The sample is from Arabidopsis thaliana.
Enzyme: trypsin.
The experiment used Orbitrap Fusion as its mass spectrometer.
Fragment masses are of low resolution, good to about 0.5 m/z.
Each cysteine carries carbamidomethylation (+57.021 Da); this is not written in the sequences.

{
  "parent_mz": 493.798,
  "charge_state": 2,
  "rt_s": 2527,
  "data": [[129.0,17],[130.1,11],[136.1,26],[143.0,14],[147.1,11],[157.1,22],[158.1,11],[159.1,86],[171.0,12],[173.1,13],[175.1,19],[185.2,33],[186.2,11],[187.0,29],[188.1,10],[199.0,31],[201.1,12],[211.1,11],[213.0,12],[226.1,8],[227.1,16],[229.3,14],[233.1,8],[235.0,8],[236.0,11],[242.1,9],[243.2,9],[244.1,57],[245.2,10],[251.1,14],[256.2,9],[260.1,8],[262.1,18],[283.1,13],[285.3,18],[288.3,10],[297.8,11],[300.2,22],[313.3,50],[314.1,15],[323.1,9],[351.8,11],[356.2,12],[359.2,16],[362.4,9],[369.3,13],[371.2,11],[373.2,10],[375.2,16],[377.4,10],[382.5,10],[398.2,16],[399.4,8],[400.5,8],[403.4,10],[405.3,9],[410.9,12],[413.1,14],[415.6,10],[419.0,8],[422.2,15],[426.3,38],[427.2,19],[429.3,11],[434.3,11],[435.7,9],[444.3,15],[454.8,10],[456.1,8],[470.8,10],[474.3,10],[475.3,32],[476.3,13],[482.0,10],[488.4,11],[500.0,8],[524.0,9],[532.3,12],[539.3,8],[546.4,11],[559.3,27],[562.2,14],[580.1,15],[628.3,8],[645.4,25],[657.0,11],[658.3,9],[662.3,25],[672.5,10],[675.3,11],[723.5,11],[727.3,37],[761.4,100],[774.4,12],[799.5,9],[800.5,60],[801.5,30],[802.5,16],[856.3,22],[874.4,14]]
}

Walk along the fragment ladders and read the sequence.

Taking the precursor at m/z 493.798 with its charge of 2+, we get a neutral mass of 985.581 Da.

y ladder, read from the C-terminal end, beginning with water plus a proton (19.018):
y1 147.1: +128.1 = K/Q
y2 262.1: +115.0 = D
y3 375.2: +113.1 = L/I
y4 488.4: +113.2 = L/I
y5 559.3: +70.9 = A
y(n) 800.5: +241.2 = maybe K/Q + L/I; order not shown
What is left from the last y ion to MH+: 186.1 = maybe W, or A + D, or E + G, or S + V; order not shown

From a start of one proton (1.007), the b ions read from the N-terminal end:
b(n) 187.0: +186.0 = maybe W, or A + D, or E + G, or S + V; order not shown
b(n) 244.1: +57.1 = G

b 244.1 plus y 559.3 differs from the neutral mass plus two protons by 184.2 = maybe A + L/I, or P + S; order not shown

Result: [gap 186.0]G[gap 184.2]ALLD(K/Q), incomplete where a mass is shown. Leu and Ile weigh the same, so both are written L.

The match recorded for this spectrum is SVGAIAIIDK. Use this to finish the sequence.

Gap 186.0 -> SV (186.100)
Gap 184.2 -> AI (184.121)
The peptide's calculated mass is 985.581 Da.

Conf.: 99%
Peak annotations: 159.1 is a2, 800.5 is y8, 244.1 is b3, 801.5 is y8 13C, 187.0 is b2, 559.3 is y5, 262.1 is y2, 375.2 is y3, 488.4 is y4, 147.1 is y1, 226.1 is b3-H2O